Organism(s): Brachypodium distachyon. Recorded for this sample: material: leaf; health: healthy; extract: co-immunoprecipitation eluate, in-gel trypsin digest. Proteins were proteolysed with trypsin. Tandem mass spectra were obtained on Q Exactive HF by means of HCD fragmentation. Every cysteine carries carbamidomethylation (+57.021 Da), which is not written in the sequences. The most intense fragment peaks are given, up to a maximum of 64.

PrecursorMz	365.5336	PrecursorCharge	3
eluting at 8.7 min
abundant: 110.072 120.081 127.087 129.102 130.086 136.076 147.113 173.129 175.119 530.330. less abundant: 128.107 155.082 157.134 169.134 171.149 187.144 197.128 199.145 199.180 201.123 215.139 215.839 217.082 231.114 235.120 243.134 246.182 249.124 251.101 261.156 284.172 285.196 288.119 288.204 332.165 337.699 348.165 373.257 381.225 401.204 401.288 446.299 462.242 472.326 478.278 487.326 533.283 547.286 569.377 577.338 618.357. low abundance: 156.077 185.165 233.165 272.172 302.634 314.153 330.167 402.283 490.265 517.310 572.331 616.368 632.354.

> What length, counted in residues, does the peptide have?
9 residues in total.

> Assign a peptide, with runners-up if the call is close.
SIEFTDRVK
Estimated probability: 0.99

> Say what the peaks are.
147.113,y1
246.182,y2
402.283,y3
517.310,y4
618.357,y5
201.123,b2
330.167,b3
129.102,y1-H2O
130.086,y1-NH3
173.129,a2
120.081,imm. F

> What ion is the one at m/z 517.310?
m/z 517.310 is assigned as y4, that is, the last 4 residues (DRVK), charge 1+.

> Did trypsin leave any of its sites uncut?
n = 1; after R7.